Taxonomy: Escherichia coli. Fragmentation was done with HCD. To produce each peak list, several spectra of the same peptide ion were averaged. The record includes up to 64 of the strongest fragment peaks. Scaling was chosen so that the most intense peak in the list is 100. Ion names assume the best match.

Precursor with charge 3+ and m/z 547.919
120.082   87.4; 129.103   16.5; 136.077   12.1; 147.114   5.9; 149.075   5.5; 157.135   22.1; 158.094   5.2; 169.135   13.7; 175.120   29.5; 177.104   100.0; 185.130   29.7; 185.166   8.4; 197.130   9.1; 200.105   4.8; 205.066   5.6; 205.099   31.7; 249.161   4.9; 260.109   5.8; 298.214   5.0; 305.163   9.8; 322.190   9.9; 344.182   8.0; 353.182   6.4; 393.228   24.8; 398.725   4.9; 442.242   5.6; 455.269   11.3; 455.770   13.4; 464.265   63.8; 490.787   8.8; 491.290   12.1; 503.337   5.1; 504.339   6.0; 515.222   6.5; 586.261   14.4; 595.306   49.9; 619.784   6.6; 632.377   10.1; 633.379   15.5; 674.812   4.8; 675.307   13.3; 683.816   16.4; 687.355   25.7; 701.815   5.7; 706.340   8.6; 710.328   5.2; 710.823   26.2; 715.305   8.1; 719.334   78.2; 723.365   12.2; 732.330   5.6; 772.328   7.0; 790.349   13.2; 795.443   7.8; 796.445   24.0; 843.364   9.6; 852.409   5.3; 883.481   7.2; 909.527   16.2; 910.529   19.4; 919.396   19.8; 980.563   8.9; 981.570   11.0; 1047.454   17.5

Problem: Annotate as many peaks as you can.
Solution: imm. F at 120.08 | y_1-NH3 at 158.09 | y_1 at 175.12 | a_2 at 177.10 | int. AQ at 200.11 | b_2 at 205.10 | int. QM at 260.11 | y_2-NH3 at 305.16 | y_2 at 322.19 | y_3 at 393.23 | y_4 at 464.27 | b_9-H2O^2+ at 515.22 | y_5 at 595.31 | y_10^2+ at 619.78 | y_11-H2O^2+ at 674.81 | y_11^2+ at 683.82 | y_6-NH3 at 706.34 | y_12-H2O^2+ at 710.33 | y_12-NH3^2+ at 710.82 | y_12^2+ at 719.33 | y_6 at 723.37 | b_7 at 790.35 | y_7 at 852.41 | b_8 at 919.40 | b_9 at 1047.45

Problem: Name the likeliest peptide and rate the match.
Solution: GFAQRDDEQMAAFR
Certainty: firm

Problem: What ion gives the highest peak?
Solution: What appears at m/z 177.104 is a_2, namely the first 2 residues (GF), charge 1+, minus CO.

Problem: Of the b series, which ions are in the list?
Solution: b2, b7, b8 and b9.

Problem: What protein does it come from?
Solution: 4-alpha-glucanotransferase (malQ, P15977), residues 269 to 282.

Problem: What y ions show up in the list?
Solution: y1, y2, y3, y4, y5, y6, y7, y10, y11 and y12.